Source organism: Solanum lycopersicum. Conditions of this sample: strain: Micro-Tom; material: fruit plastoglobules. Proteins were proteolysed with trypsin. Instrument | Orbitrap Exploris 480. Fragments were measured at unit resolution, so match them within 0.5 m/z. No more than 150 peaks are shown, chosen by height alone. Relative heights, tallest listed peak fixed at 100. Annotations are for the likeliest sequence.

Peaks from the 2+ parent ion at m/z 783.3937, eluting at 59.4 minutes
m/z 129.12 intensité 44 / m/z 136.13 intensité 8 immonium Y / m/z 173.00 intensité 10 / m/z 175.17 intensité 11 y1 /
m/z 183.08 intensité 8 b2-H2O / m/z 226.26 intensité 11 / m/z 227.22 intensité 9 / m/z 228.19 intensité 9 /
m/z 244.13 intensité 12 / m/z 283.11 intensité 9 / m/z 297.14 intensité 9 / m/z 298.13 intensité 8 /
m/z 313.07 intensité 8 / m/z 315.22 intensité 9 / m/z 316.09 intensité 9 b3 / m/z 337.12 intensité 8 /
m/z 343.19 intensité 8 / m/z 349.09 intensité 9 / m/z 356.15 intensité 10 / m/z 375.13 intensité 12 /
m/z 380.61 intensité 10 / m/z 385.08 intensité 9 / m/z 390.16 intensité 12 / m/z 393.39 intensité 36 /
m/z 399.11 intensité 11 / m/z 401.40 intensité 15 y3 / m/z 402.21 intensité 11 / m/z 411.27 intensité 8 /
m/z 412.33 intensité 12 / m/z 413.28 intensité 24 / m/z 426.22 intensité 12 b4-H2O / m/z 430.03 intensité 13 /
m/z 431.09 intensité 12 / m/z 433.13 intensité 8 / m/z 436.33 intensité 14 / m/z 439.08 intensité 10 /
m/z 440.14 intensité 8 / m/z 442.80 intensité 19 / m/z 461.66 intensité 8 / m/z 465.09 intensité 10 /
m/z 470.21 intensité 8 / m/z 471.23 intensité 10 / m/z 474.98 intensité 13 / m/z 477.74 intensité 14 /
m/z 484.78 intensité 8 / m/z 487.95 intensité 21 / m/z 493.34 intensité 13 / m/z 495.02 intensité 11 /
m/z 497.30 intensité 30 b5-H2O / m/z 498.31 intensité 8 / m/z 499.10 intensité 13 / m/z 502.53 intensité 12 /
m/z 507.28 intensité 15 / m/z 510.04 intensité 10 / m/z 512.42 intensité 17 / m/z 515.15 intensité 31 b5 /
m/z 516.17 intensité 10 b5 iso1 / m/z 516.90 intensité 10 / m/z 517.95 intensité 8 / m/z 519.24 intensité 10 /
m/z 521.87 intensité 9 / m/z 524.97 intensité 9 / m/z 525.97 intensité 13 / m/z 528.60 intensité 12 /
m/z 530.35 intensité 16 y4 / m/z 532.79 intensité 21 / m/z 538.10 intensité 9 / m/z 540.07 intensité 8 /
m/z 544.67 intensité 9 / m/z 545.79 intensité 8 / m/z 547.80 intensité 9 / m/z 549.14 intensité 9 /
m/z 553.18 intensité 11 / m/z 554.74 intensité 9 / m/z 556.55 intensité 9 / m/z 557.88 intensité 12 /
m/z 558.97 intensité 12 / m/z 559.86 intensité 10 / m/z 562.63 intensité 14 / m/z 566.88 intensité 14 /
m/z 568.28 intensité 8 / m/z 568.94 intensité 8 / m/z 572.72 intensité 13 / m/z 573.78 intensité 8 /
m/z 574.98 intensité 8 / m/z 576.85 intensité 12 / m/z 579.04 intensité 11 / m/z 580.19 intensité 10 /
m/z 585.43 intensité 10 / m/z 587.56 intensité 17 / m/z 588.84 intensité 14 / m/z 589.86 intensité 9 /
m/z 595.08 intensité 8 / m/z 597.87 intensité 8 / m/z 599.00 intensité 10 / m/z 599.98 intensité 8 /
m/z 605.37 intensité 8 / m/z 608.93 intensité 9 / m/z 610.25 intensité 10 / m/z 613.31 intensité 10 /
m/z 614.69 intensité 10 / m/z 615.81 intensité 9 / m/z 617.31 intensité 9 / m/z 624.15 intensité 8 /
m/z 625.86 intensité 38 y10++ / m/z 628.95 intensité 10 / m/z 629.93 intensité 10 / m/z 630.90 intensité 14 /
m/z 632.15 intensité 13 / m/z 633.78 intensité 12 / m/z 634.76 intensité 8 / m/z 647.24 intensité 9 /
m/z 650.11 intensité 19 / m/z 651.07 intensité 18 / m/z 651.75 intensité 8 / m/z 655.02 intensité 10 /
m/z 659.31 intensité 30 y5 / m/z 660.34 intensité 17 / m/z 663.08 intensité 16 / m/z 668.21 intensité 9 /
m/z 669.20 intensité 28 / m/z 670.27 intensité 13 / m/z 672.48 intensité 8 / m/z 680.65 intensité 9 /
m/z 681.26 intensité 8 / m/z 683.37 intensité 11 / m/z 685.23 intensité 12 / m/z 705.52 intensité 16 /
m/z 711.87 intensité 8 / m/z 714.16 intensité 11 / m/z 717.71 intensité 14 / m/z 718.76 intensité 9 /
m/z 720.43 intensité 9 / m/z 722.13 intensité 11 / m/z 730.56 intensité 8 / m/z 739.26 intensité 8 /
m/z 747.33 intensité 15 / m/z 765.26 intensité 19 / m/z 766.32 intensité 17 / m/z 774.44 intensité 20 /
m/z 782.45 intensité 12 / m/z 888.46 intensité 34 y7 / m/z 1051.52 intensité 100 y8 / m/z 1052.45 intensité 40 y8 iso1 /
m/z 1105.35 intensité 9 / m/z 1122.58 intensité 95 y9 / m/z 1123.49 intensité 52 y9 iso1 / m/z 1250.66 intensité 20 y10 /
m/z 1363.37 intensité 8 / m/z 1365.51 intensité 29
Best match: ISDKAYNDEEIIR
Posterior probability: 0.99
Elemental formula: C67H108N18O25; Precursor error: -0.3 ppm; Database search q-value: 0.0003; Source protein: Annexin (AN35, A0A3Q7G528); Location: 179-191; Measured neutral mass: 1564.773 Da; Residues whose order the peaks leave open: I1-D3, N7-D8